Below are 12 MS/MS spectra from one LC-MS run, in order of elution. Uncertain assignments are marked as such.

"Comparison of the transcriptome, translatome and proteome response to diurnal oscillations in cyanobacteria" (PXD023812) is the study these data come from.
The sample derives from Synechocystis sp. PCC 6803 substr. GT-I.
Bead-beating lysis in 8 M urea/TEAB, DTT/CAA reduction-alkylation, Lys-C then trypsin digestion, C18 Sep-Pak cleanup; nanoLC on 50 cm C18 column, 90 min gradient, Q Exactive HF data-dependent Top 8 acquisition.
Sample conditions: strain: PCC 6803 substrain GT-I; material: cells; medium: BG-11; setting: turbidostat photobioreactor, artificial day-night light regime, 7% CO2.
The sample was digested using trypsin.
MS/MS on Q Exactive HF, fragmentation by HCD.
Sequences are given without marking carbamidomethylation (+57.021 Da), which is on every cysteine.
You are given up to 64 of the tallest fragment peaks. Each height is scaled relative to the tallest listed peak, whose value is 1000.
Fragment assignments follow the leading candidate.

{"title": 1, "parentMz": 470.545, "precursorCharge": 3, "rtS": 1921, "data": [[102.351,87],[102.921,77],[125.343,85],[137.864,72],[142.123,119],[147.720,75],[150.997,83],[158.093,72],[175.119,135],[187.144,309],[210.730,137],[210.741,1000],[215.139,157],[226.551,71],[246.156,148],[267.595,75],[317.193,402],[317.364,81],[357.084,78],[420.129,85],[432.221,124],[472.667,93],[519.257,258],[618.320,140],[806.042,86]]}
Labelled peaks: -
Match: no peptide assigned

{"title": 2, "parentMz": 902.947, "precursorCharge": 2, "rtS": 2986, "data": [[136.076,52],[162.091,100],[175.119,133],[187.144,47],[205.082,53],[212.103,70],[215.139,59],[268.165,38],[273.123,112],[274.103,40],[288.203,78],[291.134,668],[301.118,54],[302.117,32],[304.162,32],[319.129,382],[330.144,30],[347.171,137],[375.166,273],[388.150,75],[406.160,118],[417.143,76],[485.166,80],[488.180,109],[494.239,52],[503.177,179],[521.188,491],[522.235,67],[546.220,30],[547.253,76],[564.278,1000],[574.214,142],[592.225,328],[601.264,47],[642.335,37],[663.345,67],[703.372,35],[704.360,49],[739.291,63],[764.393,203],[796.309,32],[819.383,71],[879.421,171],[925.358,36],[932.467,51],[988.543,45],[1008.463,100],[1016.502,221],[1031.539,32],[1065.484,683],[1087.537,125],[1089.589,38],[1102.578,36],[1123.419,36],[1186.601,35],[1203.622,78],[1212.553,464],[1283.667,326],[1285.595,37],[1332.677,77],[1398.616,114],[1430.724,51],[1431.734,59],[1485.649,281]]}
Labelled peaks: -
Match: no confident match

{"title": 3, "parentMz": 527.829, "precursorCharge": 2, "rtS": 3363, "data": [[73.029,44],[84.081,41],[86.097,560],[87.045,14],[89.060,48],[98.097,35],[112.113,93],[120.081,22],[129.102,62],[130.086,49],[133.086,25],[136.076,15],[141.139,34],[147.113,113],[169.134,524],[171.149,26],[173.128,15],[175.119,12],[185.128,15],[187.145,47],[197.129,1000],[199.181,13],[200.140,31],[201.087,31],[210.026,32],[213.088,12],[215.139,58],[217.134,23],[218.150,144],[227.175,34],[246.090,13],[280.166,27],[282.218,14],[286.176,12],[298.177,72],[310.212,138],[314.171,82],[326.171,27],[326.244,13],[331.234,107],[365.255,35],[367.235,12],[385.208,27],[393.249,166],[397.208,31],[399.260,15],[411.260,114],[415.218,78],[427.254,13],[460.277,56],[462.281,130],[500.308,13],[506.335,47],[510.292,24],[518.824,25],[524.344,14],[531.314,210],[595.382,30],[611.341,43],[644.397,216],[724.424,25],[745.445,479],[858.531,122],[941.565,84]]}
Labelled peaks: imm K-17 84.08; imm L/I 86.10; y(1)-18 129.10; y(1)-17 130.09; y(1) 147.11; b(3) 326.24; internal-LGDV 385.21; internal-VLTP 411.26; y(9)-18^2 462.28; b(5)-18 506.34; parent-18^2 518.82; b(5) 524.34; y(5) 531.31; y(6)-17 611.34; y(9) 941.57
Match: LVLTPLGDVK - unlikely

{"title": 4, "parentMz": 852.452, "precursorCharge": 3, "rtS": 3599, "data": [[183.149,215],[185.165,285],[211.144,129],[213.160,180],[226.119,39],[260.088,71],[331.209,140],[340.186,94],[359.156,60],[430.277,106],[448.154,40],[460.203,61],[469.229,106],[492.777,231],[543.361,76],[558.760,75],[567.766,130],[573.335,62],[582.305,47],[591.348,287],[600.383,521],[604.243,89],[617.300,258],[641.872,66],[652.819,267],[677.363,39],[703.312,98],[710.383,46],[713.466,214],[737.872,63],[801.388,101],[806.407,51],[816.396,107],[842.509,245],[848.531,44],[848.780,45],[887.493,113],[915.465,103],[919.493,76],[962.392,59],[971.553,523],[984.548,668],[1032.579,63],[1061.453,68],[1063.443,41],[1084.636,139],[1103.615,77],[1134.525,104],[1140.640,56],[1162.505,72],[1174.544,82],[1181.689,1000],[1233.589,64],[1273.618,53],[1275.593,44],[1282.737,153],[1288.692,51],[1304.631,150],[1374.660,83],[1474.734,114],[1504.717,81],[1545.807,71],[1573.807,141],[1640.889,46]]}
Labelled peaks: -
Match: not identified

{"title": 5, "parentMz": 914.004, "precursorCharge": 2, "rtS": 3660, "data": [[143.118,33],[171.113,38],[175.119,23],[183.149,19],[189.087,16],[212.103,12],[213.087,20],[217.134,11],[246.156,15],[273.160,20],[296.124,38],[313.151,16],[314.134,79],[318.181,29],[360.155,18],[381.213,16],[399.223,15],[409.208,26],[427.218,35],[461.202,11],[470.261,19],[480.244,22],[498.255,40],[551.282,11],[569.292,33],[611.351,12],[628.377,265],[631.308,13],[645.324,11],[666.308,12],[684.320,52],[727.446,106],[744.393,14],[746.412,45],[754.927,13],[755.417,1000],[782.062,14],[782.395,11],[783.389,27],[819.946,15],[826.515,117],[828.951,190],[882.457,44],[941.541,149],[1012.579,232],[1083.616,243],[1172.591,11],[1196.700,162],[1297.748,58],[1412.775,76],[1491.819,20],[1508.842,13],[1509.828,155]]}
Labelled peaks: -
Match: no peptide assigned
Seems to contain ions of: GIFPNTLAADVVPATIAR (2+), giving b(2) 171.11; y(1) 175.12; y(2) 246.16; b(3) 318.18; y(6) 628.38; y(7) 727.45; y(8) 826.52; y(9) 941.54; y(10) 1012.58; y(11) 1083.62; y(12) 1196.70; y(13) 1297.75; y(15) 1508.84

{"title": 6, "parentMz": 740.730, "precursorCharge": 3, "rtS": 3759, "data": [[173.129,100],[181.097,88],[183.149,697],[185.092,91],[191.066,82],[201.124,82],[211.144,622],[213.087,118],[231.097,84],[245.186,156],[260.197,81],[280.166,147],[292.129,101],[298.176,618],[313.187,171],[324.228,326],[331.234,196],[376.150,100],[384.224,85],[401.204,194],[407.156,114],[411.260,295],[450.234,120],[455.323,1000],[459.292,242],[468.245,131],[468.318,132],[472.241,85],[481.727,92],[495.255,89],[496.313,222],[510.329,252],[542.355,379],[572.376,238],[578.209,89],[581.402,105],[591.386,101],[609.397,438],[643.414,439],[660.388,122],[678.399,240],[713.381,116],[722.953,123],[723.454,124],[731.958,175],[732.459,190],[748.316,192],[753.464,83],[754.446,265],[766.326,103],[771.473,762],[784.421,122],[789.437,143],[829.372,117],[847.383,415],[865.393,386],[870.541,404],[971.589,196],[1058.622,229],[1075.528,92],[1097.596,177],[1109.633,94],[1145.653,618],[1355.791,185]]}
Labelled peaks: b(2)-18 213.09; b(2) 231.10; y(2) 260.20; internal-PIS-18 280.17; internal-PIS 298.18; internal-QAI 313.19; y(3) 331.23; b(3)-18 376.15; internal-AIQA 384.22; y(4) 459.29; y(5) 572.38; b(5)-17 578.21; y(6) 643.41; y(13)^2 678.40; b(7)-17 748.32; y(7)-17 754.45; y(7) 771.47; b(8)-17 847.38; y(8) 870.54; y(9) 971.59; y(10) 1058.62; y(11) 1145.65; y(13) 1355.79
Match: ETYNSLGVPISSTVQAIQAIK with an M+1 precursor - probable

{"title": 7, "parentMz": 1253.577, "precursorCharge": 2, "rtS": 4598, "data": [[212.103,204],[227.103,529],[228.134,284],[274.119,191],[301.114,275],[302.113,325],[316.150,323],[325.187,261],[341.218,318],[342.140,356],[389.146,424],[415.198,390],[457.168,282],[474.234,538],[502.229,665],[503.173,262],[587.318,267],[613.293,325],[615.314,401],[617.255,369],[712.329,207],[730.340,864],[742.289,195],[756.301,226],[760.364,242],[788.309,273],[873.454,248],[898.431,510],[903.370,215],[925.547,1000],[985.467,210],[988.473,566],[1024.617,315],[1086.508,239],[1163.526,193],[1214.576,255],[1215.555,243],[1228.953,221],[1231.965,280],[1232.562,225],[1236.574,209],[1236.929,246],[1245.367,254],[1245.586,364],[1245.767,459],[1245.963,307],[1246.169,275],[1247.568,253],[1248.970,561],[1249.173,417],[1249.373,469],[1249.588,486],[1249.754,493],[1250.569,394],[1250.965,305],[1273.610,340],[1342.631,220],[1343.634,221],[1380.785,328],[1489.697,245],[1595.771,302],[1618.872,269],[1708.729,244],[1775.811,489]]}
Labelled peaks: -
Match: unknown

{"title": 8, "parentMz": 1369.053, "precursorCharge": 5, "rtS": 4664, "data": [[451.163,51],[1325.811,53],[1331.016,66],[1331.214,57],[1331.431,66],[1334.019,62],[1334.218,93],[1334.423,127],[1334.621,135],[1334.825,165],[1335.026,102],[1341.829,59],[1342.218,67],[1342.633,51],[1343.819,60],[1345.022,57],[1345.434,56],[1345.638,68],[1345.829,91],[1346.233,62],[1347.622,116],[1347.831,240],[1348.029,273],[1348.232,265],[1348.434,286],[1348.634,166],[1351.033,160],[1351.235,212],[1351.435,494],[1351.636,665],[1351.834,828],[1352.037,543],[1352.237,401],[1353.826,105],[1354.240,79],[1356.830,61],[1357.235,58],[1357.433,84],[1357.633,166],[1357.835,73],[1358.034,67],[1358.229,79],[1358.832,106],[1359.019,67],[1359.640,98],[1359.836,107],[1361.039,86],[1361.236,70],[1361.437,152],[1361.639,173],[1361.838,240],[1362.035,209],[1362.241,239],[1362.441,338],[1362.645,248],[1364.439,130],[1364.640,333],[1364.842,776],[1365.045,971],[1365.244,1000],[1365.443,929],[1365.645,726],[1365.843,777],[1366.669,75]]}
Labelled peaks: -
Match: unassigned

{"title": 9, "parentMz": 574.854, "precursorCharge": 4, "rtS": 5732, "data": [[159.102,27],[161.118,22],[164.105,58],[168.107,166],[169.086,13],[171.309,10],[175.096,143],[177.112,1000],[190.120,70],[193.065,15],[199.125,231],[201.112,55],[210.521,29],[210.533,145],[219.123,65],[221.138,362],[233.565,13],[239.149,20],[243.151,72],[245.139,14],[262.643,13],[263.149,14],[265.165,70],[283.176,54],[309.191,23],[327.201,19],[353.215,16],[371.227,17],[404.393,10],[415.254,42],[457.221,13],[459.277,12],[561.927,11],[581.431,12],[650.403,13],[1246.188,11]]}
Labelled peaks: -
Match: not identified

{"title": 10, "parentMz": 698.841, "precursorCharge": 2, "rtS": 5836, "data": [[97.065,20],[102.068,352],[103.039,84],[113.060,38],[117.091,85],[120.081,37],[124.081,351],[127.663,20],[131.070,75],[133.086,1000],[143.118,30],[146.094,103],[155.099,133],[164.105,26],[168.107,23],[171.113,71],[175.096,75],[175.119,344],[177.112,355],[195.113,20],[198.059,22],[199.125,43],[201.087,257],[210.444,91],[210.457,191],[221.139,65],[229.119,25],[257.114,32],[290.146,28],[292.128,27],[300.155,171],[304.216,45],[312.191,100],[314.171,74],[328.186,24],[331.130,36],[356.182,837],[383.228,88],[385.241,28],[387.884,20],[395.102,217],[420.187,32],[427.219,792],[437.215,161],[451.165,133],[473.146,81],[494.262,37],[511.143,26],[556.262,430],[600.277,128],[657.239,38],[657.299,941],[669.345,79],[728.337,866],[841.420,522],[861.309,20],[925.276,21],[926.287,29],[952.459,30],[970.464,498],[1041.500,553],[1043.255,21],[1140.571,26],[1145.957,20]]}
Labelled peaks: -
Match: no confident match

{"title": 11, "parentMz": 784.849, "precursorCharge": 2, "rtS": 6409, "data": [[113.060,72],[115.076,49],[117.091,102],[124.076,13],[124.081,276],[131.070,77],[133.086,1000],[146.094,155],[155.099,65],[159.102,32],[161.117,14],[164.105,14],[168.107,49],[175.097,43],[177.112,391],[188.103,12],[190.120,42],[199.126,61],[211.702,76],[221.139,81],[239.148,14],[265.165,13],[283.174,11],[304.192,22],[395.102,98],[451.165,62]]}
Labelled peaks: -
Match: unknown

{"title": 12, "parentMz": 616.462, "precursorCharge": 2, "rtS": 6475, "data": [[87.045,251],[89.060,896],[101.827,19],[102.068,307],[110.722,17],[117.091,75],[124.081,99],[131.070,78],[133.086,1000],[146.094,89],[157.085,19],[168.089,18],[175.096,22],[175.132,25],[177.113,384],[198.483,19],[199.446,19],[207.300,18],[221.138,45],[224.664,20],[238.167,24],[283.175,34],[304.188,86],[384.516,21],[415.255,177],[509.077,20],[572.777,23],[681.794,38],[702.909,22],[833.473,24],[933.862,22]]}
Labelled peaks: -
Match: unidentified